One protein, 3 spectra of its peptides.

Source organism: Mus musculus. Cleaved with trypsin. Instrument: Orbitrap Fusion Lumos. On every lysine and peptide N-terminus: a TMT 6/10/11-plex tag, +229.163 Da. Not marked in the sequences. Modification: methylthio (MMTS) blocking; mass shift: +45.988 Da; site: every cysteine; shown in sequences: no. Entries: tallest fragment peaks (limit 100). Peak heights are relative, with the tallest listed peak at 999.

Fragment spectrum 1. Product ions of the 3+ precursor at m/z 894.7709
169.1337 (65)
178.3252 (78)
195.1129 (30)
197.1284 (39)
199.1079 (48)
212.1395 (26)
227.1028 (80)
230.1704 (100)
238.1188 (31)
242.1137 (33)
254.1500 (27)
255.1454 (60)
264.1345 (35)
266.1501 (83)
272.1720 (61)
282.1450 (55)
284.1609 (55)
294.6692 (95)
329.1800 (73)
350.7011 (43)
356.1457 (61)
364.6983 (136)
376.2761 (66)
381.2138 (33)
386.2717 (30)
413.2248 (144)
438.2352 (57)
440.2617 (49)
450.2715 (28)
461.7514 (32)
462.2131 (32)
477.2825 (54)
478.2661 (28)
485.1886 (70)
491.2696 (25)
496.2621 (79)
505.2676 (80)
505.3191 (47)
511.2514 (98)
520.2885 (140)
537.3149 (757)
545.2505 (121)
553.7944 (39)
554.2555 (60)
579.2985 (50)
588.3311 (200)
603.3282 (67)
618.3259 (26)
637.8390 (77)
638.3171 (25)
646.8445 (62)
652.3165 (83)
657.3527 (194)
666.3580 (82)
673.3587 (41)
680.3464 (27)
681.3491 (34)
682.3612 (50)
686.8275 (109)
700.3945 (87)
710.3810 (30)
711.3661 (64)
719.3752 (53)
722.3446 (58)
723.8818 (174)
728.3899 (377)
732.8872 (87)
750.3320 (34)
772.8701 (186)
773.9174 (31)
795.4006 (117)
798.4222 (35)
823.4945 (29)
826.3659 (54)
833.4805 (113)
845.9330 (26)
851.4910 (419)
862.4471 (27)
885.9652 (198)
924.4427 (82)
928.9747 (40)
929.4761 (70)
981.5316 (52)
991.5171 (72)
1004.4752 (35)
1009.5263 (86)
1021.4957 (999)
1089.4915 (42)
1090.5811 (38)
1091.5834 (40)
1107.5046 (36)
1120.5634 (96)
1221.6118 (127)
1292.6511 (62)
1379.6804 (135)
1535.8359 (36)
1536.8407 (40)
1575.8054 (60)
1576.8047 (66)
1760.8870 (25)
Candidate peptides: {"RSDS[Phospho]APPSPVSATVPEEEPPAPR": "99%"}
Peak annotations:
169.1337 int. PV-CO
195.1129 int. PP
197.1284 int. PV
199.1079 int. PE-CO
227.1028 int. PE
230.1704 intact tag
255.1454 y2-NH3
264.1345 int. PPS-H2O
266.1501 int. APP
272.1720 y2
282.1450 int. PPS
284.1609 int. SPV
294.6692 b3^2
329.1800 b4-H3PO4^2
356.1457 int. PEE
364.6983 b5-H3PO4^2
381.2138 int. PSPV
386.2717 b1
413.2248 b6-H3PO4^2
440.2617 y4
461.7514 b7-H3PO4^2
462.2131 b6^2
478.2661 int. PPSPV
485.1886 int. PEEE
505.2676 b8-H3PO4^2
511.2514 y9^2
520.2885 y5-NH3
537.3149 y5
545.2505 b8-H2O^2
553.7944 b9-H3PO4^2
554.2555 b8^2
588.3311 b3
603.3282 b10-H3PO4^2
638.3171 y12-NH3^2
646.8445 b11-H3PO4^2
652.3165 b10^2
657.3527 b4-H3PO4
666.3580 y6
682.3612 b12-H3PO4^2
686.8275 b11-H2O^2
722.3446 b12-H2O^2
728.3899 b5-H3PO4
732.8872 b13-H3PO4^2
772.8701 b13-H2O^2
795.4006 y7
826.3659 b5
924.4427 y8
928.9747 y18^2
929.4761 y18^2 isotope
1004.4752 y9-NH3
1009.5263 b8-H3PO4
1021.4957 y9
1089.4915 b8-H2O
1107.5046 b8
1120.5634 y10
1221.6118 y11
1292.6511 y12
1379.6804 y13
1575.8054 y15
1576.8047 y15 isotope

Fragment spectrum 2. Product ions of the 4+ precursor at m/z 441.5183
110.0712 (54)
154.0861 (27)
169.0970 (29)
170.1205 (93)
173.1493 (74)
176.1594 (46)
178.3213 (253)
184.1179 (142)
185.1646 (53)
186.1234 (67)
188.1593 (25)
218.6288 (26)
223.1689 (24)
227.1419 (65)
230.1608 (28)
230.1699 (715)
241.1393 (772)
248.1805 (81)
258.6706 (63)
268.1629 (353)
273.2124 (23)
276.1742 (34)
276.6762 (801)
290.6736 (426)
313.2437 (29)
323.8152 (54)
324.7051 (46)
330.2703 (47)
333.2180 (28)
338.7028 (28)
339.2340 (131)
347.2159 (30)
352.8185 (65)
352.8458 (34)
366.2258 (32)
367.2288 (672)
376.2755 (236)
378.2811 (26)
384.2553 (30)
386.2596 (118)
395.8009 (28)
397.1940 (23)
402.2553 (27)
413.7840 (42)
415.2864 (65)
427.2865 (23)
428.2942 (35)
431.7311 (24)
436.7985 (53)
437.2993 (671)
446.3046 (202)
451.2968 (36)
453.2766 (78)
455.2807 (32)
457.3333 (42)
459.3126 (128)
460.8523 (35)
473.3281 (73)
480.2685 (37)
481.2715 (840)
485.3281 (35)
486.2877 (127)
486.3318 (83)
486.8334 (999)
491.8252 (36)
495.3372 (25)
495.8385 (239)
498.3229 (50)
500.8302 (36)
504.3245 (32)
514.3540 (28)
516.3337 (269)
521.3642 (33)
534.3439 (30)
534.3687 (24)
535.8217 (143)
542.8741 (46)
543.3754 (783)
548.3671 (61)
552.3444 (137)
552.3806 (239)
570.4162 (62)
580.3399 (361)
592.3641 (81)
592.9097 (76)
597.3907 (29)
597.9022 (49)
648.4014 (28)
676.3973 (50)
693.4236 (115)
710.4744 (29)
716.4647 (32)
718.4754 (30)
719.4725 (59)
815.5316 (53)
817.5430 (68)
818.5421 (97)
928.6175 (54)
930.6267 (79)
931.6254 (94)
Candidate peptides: {"HNVLVKGT[Phospho]K": "99%"}
Peak annotations:
110.0712 imm H
184.1179 b1^2
230.1608 y2-H3PO4^2
230.1699 intact tag
241.1393 b2^2
258.6706 y3-H3PO4^2
290.6736 b3^2
338.7028 b4-NH3^2
339.2340 a1
347.2159 b4^2
367.2288 b1
376.2755 y1
415.2864 int. KG
437.2993 y4-H3PO4^2
453.2766 a2
457.3333 int. VK
459.3126 y2-H3PO4
481.2715 b2
486.2877 y4^2
486.8334 y5-H3PO4^2
514.3540 int. VKG
516.3337 y3-H3PO4
535.8217 y5^2
543.3754 y6-H3PO4^2
552.3444 a3
570.4162 int. LVK
580.3399 b3
592.3641 y6^2
592.9097 y7-H3PO4^2
676.3973 b4-NH3
693.4236 b4

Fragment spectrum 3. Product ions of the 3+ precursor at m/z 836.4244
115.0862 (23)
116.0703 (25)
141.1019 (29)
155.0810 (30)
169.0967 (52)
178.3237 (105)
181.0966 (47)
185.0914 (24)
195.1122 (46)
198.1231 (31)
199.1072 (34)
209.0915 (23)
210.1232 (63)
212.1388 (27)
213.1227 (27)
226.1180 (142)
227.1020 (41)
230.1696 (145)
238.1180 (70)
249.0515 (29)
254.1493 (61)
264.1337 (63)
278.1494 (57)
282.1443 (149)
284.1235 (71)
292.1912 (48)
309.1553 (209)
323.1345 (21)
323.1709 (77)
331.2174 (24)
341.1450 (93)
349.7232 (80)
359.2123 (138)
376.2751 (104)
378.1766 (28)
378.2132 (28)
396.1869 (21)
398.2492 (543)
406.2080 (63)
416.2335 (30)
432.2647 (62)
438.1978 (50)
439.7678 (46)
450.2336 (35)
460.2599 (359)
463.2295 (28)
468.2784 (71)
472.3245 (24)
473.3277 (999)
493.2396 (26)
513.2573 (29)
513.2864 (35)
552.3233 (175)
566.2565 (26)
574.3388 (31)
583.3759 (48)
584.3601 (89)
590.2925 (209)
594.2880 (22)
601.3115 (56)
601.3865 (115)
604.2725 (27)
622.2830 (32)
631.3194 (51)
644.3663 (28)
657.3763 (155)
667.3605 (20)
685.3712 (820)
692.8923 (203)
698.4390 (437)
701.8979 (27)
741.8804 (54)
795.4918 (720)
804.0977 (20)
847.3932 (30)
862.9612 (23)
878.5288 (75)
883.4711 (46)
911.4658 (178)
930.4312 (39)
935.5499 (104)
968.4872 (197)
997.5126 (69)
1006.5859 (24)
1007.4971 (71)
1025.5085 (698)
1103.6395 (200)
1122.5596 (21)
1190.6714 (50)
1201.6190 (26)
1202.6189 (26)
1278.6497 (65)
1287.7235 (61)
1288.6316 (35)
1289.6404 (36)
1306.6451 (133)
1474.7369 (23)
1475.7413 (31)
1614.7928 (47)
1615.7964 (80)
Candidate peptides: {"ETPQPEGGPPSPAGT[Phospho]PPQPK": "99%"}
Peak annotations:
141.1019 int. PA-CO
155.0810 int. GP
169.0967 int. PA
181.0966 int. TP-H2O
185.0914 int. PS
195.1122 int. PP
198.1231 int. PQ-CO
199.1072 int. TP
209.0915 int. PE-H2O
226.1180 int. PQ
227.1020 int. PE
230.1696 intact tag
264.1337 int. PPS-H2O
282.1443 int. PPS
284.1235 int. PEG
309.1553 int. GGPP
323.1709 int. PQP
331.2174 a1
341.1450 int. PEGG
349.7232 y4^2
359.2123 b1
376.2751 y1
398.2492 y5^2
432.2647 a2
438.1978 int. PEGGP
439.7678 y6-H3PO4^2
450.2336 int. PPSPA
460.2599 b2
468.2784 y7-H3PO4^2
473.3277 y2
552.3233 y9-H3PO4^2
566.2565 int. PQPEGG
583.3759 y3-H2O
584.3601 y3-NH3
601.3115 y9^2
601.3865 y3
644.3663 y11-H3PO4^2
657.3763 a4
667.3605 b4-H2O
685.3712 b4
692.8923 y12-H3PO4^2
698.4390 y4
741.8804 y12^2
795.4918 y5
862.9612 y16-H3PO4^2
878.5288 y6-H3PO4
883.4711 a6
911.4658 b6
935.5499 y7-H3PO4
968.4872 b7
997.5126 a8
1006.5859 y8-H3PO4
1007.4971 b8-H2O
1025.5085 b8
1103.6395 y9-H3PO4
1122.5596 b9
1190.6714 y10-H3PO4
1201.6190 y9
1202.6189 y9 isotope
1278.6497 a11
1287.7235 y11-H3PO4
1306.6451 b11
1474.7369 b13
1475.7413 b13 isotope
1614.7928 b15-H3PO4
1615.7964 b15-H3PO4 isotope

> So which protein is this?
Junctophilin-2 (Jph2, Q9ET78).

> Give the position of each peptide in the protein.
HNVLVKGTK (337-345), ETPQPEGGPPSPAGTPPQPK (469-488), RSDSAPPSPVSATVPEEEPPAPR (590-612).

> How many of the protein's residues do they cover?
52 of the 696 residues, or 7%.